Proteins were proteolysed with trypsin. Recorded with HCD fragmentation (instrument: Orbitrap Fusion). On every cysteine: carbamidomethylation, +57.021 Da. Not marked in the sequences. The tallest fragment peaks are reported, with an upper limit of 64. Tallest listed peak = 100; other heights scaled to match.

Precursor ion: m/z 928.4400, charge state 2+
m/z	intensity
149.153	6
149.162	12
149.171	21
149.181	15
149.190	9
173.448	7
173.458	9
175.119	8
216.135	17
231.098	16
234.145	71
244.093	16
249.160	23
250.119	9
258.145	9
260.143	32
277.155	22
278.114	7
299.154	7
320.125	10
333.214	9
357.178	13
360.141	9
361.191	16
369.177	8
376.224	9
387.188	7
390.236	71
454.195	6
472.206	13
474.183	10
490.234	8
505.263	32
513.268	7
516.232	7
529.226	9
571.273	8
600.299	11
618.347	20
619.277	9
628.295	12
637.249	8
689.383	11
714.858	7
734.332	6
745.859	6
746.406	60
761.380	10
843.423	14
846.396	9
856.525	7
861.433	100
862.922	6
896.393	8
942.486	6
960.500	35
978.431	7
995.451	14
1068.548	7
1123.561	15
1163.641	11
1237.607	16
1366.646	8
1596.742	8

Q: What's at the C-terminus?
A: Lysine (K)

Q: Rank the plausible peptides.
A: MKTEENYVN[Deamidated]GALDGVSK
Estimated confidence: 0.99

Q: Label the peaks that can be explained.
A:
  216.135 y(2)-H2O
  231.098 internal TE
  234.145 y(2)
  244.093 internal EN
  250.119 internal NY-CO
  260.143 b(2)
  278.114 internal NY
  333.214 y(3)
  357.178 internal N[Deamidated]GAL
  360.141 internal TEE
  361.191 b(3)
  390.236 y(4)
  474.183 internal TEEN
  490.234 b(4)
  505.263 y(5)
  618.347 y(6)
  619.277 b(5)
  689.383 y(7)
  746.406 y(8)
  843.423 y(9)-H2O
  861.433 y(9)
  862.922 y(16)^2
  942.486 y(10)-H2O
  960.500 y(10)
  978.431 b(8)-NH3
  995.451 b(8)
  1123.561 y(11)
  1237.607 y(12)
  1366.646 y(13)
  1596.742 y(15)

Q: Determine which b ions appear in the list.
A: b2, b3, b4, b5 and b8.

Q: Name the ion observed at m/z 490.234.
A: m/z 490.234 represents b(4), namely the first 4 residues (MKTE), charge 1+.

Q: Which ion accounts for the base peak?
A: m/z 861.433 represents y(9), namely the last 9 residues (NGALDGVSK), charge 1+.

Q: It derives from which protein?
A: MORN repeat protein (HMPREF0397_1518, D5RE83), residues 84 to 100.